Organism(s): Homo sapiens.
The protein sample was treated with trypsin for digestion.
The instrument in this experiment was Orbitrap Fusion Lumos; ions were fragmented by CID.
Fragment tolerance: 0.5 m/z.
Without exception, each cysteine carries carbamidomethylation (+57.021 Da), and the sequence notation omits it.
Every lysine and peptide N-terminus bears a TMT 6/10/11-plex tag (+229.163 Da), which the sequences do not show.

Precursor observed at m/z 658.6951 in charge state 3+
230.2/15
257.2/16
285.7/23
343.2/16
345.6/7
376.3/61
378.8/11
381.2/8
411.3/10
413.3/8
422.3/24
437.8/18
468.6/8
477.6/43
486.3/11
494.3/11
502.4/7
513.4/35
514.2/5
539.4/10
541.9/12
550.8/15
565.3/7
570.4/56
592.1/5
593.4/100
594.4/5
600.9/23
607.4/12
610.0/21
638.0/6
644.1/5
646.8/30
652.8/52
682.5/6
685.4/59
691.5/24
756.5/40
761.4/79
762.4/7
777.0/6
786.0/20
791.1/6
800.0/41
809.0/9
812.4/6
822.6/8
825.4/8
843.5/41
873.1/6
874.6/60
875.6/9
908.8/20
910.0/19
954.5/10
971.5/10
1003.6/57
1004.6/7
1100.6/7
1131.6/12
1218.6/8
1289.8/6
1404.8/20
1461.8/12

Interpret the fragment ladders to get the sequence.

With m/z 658.6951 and charge 3+, the precursor has a neutral mass of 1973.063 Da.

y-ion series, C-terminus onward, starting at 19.018 (water plus a proton):
y1 376.3: +357.3 = K(+229.16)
y2 513.4: +137.1 = H
y3 570.4: +57.0 = G
y4 685.4: +115.0 = D
y5 756.5: +71.1 = A
y6 843.5: +87.0 = S
y7 971.5: +128.0 = Q
y8 1100.6: +129.1 = E
Difference between MH+ and the last y ion: 873.5 = an open gap

In the b series, reading runs from the N-terminus and begins at a proton (1.007):
b2 494.3: +493.3 = a gap, perhaps T + Y, after taking off the terminal +229.16
b3 593.4: +99.1 = V
b5 761.4: +168.0 = a gap, perhaps A + P
b6 874.6: +113.2 = L/I
b7 1003.6: +129.0 = E
b8 1131.6: +128.0 = Q
b9 1218.6: +87.0 = S
b10 1289.8: +71.2 = A
b11 1404.8: +115.0 = D
b12 1461.8: +57.0 = G
Remaining mass between the last b ion and MH+ - H2O: 494.3 = a gap, perhaps H + K(+229.16)

That gives {493.3}V{168.0}LEQSADGHK; these steps do not settle the rest. Leu and Ile weigh the same, so both are written L.

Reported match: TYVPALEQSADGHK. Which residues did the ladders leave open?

493.3 Da is [+229.1629]-TY, whose residues add up to 493.274.
168.0 Da is PA, whose residues add up to 168.090.
The whole peptide comes to 1973.062 Da, against 1973.063 measured.

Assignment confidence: 0.99
Fragment ions: y2++ 257.2; y3++ 285.7; y4++ 343.2; y1+ 376.3; y5++ 378.8; b5++ 381.2; y6++ 422.3; b6++ 437.8; y7++ 486.3; b2+ 494.3; b7++ 502.4; y2+ 513.4; y2+ M+1 514.2; y8-H2O++ 541.9; y8++ 550.8; a3+ 565.3; y3+ 570.4; b3+ 593.4; b3+ M+1 594.4; b9-H2O++ 600.9; y9++ 607.4; b9++ 610.0; precursor-H2O+++ 652.8; y11-H2O++ 682.5; y4+ 685.4; y11++ 691.5; y5+ 756.5; b5+ 761.4; b5+ M+1 762.4; b13-H2O++ 791.1; b13++ 800.0; y13++ 822.6; y6-H2O+ 825.4; y6+ 843.5; b6+ 874.6; b6+ M+1 875.6; y7-NH3+ 954.5; y7+ 971.5; b7+ 1003.6; b7+ M+1 1004.6; y8+ 1100.6; b8+ 1131.6; b9+ 1218.6; b10+ 1289.8; b11+ 1404.8; b12+ 1461.8